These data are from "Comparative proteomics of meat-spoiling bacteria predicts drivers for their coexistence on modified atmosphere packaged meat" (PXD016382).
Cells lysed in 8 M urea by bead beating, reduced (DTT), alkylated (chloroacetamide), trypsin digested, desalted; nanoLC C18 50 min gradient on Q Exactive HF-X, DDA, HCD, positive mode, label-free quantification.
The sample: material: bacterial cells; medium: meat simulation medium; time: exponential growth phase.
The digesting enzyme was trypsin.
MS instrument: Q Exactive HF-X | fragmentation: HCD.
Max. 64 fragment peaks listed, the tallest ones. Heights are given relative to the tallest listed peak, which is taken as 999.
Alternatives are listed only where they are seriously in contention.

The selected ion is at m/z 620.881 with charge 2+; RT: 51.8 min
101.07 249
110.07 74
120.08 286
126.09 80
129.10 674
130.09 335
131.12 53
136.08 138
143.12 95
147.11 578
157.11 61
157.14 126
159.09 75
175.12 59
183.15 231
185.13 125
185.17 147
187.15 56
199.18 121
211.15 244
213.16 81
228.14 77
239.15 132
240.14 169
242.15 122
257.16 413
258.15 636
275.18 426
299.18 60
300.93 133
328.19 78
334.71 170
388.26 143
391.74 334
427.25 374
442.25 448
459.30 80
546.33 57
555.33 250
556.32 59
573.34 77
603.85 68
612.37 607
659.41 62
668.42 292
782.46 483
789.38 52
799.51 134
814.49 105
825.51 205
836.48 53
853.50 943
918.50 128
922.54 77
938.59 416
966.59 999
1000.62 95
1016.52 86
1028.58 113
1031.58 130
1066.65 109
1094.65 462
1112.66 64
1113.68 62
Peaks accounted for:
147.11,y1 +K
275.18,y2 +Q
388.26,y3 +L
459.30,y4 +A
573.34,y5 +N
799.51,y7 +IL
442.25,b4
555.33,b5 +I
668.42,b6 +L
334.71,b6++
782.46,b7 +N
391.74,b7++
853.50,b8 +A
427.25,b8++
966.59,b9 +L
1094.65,b10 +Q
129.10,y1-H2O
130.09,y1-NH3
257.16,y2-H2O
258.15,y2-NH3
1066.65,y10-H2O
836.48,b8-NH3
825.51,a8
938.59,a9
612.37,prec-NH3++
157.14,internal AL-CO
185.13,internal AL
228.14,internal LN
242.15,internal LQ
299.18,internal LNA
101.07,Imm-Q
Possible sequences:
1. RGLDILNALQK (prob. 0.99)
Formula: C54H97N17O16 | Monoisotopic mass: 1239.7299 Da | Backbone bonds with an ion: 7 of 10 | Neutral mass: 1239.747 Da | Residues whose order the peaks leave open: R1-D4